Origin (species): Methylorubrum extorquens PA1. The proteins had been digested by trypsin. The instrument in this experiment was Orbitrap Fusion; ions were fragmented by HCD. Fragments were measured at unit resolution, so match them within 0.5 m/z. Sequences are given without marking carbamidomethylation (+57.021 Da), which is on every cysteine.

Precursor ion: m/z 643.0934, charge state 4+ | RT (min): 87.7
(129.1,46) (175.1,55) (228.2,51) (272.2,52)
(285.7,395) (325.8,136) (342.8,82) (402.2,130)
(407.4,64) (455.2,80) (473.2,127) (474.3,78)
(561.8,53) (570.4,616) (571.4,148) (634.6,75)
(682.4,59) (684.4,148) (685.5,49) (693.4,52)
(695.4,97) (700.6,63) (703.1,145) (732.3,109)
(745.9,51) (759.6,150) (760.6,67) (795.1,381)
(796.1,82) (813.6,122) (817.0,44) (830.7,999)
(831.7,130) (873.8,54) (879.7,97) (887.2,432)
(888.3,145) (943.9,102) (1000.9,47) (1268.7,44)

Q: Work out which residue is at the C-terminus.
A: Arginine, i.e. R.

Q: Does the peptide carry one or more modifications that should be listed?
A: No, none to report.

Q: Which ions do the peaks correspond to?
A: 175.1 = y1, 272.2 = y2-17, 342.8 = y6(2+), 402.2 = y3, 407.4 = b7(2+), 455.2 = y4-18, 473.2 = y4, 570.4 = y5, 571.4 = y5+i, 634.6 = b11(2+), 682.4 = b6, 684.4 = y6, 685.5 = y6+i, 703.1 = b12(2+), 759.6 = b13(2+), 795.1 = b14(2+), 813.6 = b7, 830.7 = y15(2+) or b15(2+), 887.2 = b16(2+), 943.9 = b17(2+)

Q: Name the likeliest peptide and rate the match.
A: ADRPELMPLDEHLAALLNPALNR
Estimated probability: 99%

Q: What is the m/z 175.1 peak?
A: The peak at m/z 175.1 comes from y1, that is, the last residue (R), charge 1+.

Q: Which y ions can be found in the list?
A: y1, y3, y4, y5 and y6.

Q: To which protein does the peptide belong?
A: UvrABC system protein B (uvrB, A0AAX3WCL1), residues 34 to 56.

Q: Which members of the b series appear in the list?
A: b6, b7, b11, b12, b13, b14, b16 and b17.